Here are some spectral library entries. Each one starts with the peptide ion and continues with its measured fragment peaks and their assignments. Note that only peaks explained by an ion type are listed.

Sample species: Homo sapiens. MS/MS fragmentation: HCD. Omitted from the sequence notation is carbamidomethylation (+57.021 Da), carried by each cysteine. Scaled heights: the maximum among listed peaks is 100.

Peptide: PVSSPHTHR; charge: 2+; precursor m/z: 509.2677
(110.07, 1) <imm H>
(169.13, 71) <a2>
(175.12, 13) <y1>
(197.13, 28) <b2>
(235.12, 2) <int(PH)>
(239.12, 1) <int(HT)>
(266.15, 3) <b3-H2O>
(275.65, 3) <y4^2>
(284.16, 10) <b3>
(312.18, 5) <y2>
(315.17, 2) <y5-H2O^2>
(324.17, 11) <y5^2>
(343.20, 1) <a4>
(353.18, 6) <b4-H2O>
(358.69, 1) <y6-H2O^2>
(367.69, 3) <y6^2>
(371.19, 5) <b4>
(396.20, 1) <y3-NH3>
(402.20, 3) <y7-H2O^2>
(411.21, 16) <y7^2>
(413.23, 8) <y3>
(451.74, 3) <y8-H2O^2>
(460.74, 10) <y8^2>
(500.26, 11) <precursor-H2O^2>
(550.29, 5) <y4>
(587.30, 2) <b6-H2O>
(605.31, 2) <b6>
(629.33, 1) <y5-H2O>
(630.31, 3) <y5-NH3>
(647.34, 40) <y5>
(688.35, 1) <b7-H2O>
(716.36, 1) <y6-H2O>
(734.37, 17) <y6>
(803.39, 6) <y7-H2O>
(804.39, 6) <y7-NH3>
(821.40, 100) <y7>
(825.41, 1) <b8-H2O>
(843.41, 2) <b8>
(903.46, 1) <y8-NH3>
(920.47, 17) <y8>
Conf.: very strong

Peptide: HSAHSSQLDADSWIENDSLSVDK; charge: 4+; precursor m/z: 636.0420
(110.07, 8) <imm H>
(129.10, 5) <y1-H2O>
(147.11, 5) <y1>
(159.09, 100) <imm W>
(203.07, 5) <int(DS)>
(215.14, 5) <int(IE-CO)>
(225.10, 5) <b2>
(243.13, 7) <int(IE)>
(262.14, 20) <y2>
(359.16, 5) <b7-H2O^2>
(361.21, 9) <y3>
(368.16, 14) <b7^2>
(424.70, 9) <b8^2>
(433.19, 6) <b4>
(448.24, 30) <y4>
(473.21, 7) <b9-H2O^2>
(482.22, 36) <b9^2>
(517.74, 19) <b10^2>
(561.33, 11) <y5>
(566.24, 9) <b11-H2O^2>
(575.25, 56) <b11^2>
(609.76, 54) <b12-H2O^2>
(618.77, 66) <b12^2>
(648.36, 24) <y6>
(702.80, 23) <b13-H2O^2>
(711.80, 16) <b13^2>
(735.31, 9) <b7>
(763.38, 17) <y7>
(848.40, 8) <b8>
(860.40, 6) <y8-NH3>
(877.43, 44) <y8>
(963.43, 8) <b9>
(988.46, 13) <y9-H2O>
(989.45, 19) <y9-NH3>
(1006.47, 60) <y9>
(1034.46, 5) <b10>
(1119.55, 14) <y10>
(1149.50, 7) <b11>
(1218.51, 16) <b12-H2O>
(1236.53, 13) <b12>
Conf.: very strong

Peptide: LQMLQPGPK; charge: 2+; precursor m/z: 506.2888
(129.10, 11) <y1-H2O>
(130.09, 4) <y1-NH3>
(147.11, 6) <y1>
(225.12, 19) <b2-NH3>
(242.15, 41) <b2>
(244.17, 14) <y2>
(301.19, 10) <y3>
(373.19, 9) <b3>
(398.24, 100) <y4>
(509.27, 12) <y5-NH3>
(526.30, 5) <y5>
(639.39, 19) <y6>
(770.43, 82) <y7>
(881.46, 17) <y8-NH3>
(898.48, 4) <y8>
Conf.: very strong

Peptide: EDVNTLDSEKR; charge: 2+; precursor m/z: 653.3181
(175.12, 40) <y1>
(214.12, 4) <int(VN)>
(216.10, 8) <int(NT)>
(217.08, 6) <a2>
(227.07, 33) <b2-H2O>
(245.08, 86) <b2>
(303.21, 37) <y2>
(326.13, 20) <b3-H2O>
(344.15, 6) <b3>
(415.72, 5) <y7-H2O^2>
(416.22, 5) <y7-NH3^2>
(424.73, 9) <y7^2>
(473.24, 9) <y8-NH3^2>
(481.75, 11) <y8^2>
(482.25, 11) <y8^2 M+1>
(519.29, 62) <y4>
(522.28, 6) <y9-H2O^2>
(522.77, 11) <y9-NH3^2>
(531.29, 30) <y9^2>
(541.23, 11) <b5-H2O>
(634.32, 100) <y5>
(644.31, 45) <precursor-H2O^2>
(747.40, 82) <y6>
(830.44, 6) <y7-H2O>
(848.45, 71) <y7>
(944.48, 11) <y8-H2O>
(962.49, 76) <y8>
(1061.56, 8) <y9>
Conf.: very strong